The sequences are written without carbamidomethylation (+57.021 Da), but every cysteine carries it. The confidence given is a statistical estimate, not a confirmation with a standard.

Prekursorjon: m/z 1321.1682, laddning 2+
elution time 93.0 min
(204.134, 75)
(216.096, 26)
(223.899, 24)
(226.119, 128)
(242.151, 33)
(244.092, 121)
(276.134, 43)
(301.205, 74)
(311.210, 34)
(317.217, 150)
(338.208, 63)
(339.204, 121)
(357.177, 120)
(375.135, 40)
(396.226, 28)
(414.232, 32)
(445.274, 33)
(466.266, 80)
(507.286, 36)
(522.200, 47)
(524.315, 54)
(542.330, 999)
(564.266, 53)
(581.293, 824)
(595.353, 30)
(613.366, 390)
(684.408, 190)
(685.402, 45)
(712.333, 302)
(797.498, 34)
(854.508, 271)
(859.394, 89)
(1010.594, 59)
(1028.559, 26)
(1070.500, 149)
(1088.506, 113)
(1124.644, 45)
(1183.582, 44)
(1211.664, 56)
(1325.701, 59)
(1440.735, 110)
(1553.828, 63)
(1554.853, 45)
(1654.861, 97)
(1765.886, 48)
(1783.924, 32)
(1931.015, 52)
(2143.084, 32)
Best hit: [-17.0265]-QLIQDMFQTLDNSNGVGLAAPQIGK
Probability correct: 99%
Monoisotopic mass: 2640.3218 Da | Bonds covered: 20 of 24 | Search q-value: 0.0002 | Protein: Peptide deformylase (def, D8DUP0) | Residues: 29-53 | Precursor neutral mass: 2640.322 Da
Peak assignments:
204.134: y2
216.096: internal-QD-CO
226.119: internal-PQ
242.151: internal-IQ
244.092: internal-QD
276.134: internal-FQ
317.217: y3
338.208: b3
339.204: internal-PQI
357.177: internal-IQD
375.135: internal-QDM
396.226: internal-PQIG
445.274: y4
466.266: b4
522.200: internal-QDMF
542.330: y5
564.266: b5-NH3
581.293: b5
613.366: y6
684.408: y7
712.333: b6
797.498: y8
854.508: y9
859.394: b7
1010.594: y11
1070.500: b9-H2O
1088.506: b9
1124.644: y12
1183.582: b10-H2O
1211.664: y13
1325.701: y14
1440.735: y15
1553.828: y16
1654.861: y17
1765.886: y18-NH3

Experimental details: Sample organism: Segatella baroniae B14. Proteins were subjected to digestion with trypsin. The peptide ions were fragmented by HCD; the mass spectrometer was Q Exactive HF.